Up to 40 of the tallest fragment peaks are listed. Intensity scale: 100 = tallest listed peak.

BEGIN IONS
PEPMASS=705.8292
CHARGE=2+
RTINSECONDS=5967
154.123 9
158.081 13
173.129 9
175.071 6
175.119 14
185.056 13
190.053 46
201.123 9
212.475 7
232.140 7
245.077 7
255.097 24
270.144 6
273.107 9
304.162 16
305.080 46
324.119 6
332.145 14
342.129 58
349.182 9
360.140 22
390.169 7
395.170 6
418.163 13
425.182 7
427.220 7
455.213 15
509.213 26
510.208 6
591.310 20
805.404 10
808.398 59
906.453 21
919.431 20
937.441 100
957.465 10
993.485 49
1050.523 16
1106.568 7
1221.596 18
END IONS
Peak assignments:
y1 175.119
y3 349.182
y5 591.310
y7 805.404
y8 906.453
y9 993.485
y10 1106.568
y11 1221.596
b1 190.053
b2 305.080
b3 418.163
a3 390.169
Rank 1: [+42.0106]-M[+15.9949]DLSTVDLESSR
Probability: 0.99
Modified residues: acetylation on the N-terminus and oxidation on M1
Formula: C56H95N15O25S
Mass error: +6.7 ppm
Intensity explained: 34%
Protein's organism: Chlamydomonas reinhardtii

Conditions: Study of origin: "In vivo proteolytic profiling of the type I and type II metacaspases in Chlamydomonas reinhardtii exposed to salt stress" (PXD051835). Origin (species): Chlamydomonas reinhardtii. Conditions of this sample: material: cells; extract: N-terminal peptides enriched by strong cation exchange; mix: wild type (light label) and metacaspase mutant (heavy label). Proteolytic enzyme: trypsin. For these measurements the instrument was Q Exactive HF and fragmentation was done by HCD.